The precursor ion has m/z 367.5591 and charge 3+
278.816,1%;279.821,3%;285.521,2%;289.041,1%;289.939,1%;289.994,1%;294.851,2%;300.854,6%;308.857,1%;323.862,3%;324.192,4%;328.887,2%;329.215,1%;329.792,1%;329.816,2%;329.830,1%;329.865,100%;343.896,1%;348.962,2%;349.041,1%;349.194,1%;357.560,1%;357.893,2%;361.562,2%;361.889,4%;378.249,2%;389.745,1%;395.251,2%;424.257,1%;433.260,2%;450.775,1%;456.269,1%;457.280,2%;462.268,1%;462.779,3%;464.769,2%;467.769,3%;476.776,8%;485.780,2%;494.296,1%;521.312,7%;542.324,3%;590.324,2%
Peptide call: RRVVQRSSL (confidence 90%)
PTMs: none
Molecular formula: C45H85N19O13
Calculated mass: 1099.6574 Da
Precursor mass error: -1.8 ppm
Matched intensity: 12%
Cleavages seen: 2 of 8
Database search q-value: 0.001
Source protein: Eukaryotic translation initiation factor 4 gamma 1 (EIF4G1, Q04637)
Position in protein: 1138-1146
Observed mass: 1099.655 Da
Order not shown by the fragments: R1-V4, R6-L9
Ions assigned: precursor-H2O 3+ 361.562, precursor-NH3 3+ 361.889, b6-NH3 2+ 389.745, b3-NH3 395.251, b7-NH3 2+ 433.260, y4 462.268, b8-NH3 2+ 476.776, y5 590.324

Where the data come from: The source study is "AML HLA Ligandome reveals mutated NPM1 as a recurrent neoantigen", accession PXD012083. This one is from Homo sapiens. The sample: material: peripheral blood mononuclear cells; clinical group: acute myeloid leukemia; extract: HLA-bound peptides (immunoprecipitation). Enzyme field: none; sample not digested. Fragmentation method: CID.